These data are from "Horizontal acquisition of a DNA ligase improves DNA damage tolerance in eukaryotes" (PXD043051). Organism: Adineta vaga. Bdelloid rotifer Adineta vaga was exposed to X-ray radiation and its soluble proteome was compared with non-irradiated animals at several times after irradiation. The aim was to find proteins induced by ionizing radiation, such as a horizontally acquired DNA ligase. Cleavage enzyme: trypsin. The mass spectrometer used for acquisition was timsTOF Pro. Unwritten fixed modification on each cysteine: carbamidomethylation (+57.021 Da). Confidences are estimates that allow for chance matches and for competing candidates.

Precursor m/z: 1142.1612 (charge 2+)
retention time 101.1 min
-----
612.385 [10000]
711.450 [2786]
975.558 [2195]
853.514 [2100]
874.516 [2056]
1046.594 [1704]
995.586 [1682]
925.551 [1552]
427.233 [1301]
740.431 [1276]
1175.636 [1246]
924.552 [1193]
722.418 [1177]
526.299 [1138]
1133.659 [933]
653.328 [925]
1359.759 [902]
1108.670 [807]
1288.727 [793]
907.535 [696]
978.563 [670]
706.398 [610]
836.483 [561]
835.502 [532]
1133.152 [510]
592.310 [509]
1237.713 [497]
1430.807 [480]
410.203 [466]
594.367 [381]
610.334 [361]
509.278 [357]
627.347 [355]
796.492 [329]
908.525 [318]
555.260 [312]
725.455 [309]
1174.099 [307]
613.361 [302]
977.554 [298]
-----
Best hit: QANLVTLLAALEATYVPLQVR [0.99]
Modifications: none; Formula: C104H175N27O30; Calculated mass: 2282.2998 Da; Error: +3.5 ppm; Share of listed intensity explained: 86%; Measured neutral mass: 2282.308 Da; Order not shown by the fragments: Q1-L4, P17-R21
Identified fragments: 410.203 -> b4-NH3, 427.233 -> b4, 509.278 -> b5-NH3, 526.299 -> b5, 612.385 -> y5, 627.347 -> b6, 711.450 -> y6, 722.418 -> b7-H2O, 740.431 -> b7, 835.502 -> b8-H2O, 836.483 -> b8-NH3, 853.514 -> b8, 874.516 -> y7, 907.535 -> b9-NH3, 924.552 -> b9, 975.558 -> y8, 978.563 -> b10-NH3, 995.586 -> b10, 1046.594 -> y9, 1108.670 -> b11, 1133.152 -> p-H2O++, 1133.659 -> p-NH3++, 1175.636 -> y10, 1237.713 -> b12, 1288.727 -> y11, 1359.759 -> y12, 1430.807 -> y13